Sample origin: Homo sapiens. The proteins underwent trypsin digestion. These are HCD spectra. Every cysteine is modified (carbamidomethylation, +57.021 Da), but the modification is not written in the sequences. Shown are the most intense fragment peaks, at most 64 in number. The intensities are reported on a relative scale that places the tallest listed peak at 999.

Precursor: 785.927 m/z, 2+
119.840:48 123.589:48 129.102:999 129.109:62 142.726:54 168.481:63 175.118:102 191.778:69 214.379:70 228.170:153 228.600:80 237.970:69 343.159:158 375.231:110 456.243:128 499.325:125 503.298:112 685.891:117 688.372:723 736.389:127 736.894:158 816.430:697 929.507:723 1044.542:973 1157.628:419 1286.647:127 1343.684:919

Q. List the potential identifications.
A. VKGEIDIQGQQSLR (almost certain, 99%)

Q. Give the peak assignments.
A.
175.118 → y1
228.170 → b2
375.231 → y3
503.298 → y4
688.372 → y6
736.389 → y13++
736.894 → y13++ isotope
816.430 → y7
929.507 → y8
1044.542 → y9
1157.628 → y10
1286.647 → y11
1343.684 → y12

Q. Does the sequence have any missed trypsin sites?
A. Cleavage was missed after K2, for a total of 1.

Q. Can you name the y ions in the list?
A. y1, y3, y4, y6, y7, y8, y9, y10, y11, y12 and y13.

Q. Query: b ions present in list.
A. b2.

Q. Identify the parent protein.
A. Ras association domain-containing protein 8 (RASSF8, Q8NHQ8), residues 298 to 311.